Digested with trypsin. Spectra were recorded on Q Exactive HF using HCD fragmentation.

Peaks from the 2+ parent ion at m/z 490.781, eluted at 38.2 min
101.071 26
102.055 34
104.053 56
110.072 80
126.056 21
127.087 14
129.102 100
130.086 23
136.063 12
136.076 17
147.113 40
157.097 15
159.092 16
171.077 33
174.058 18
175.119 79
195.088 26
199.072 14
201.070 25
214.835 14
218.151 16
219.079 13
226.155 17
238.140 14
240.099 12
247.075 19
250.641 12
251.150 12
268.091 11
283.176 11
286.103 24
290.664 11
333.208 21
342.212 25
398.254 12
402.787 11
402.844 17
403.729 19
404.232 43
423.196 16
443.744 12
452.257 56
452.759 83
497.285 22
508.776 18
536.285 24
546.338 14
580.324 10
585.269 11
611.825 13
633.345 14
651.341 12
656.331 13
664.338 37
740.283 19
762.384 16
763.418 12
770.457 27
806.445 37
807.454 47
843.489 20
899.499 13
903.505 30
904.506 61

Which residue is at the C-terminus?
Lysine, symbol K.

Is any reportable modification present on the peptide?
No, there is none to report.

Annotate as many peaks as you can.
y1-H2O = 129.102 | immonium H = 110.072 | y1 = 147.113 | b6 = 664.338 | immonium E = 102.055 | b2 = 195.088 | immonium Q = 101.071 | b5 = 536.285 | y1-NH3 = 130.086 | y8 = 843.489 | y2 = 218.151 | b4 = 423.196 | b7 = 763.418

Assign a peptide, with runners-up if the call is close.
HGVELQVAK
P(correct): 0.99

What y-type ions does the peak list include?
y1, y2 and y8.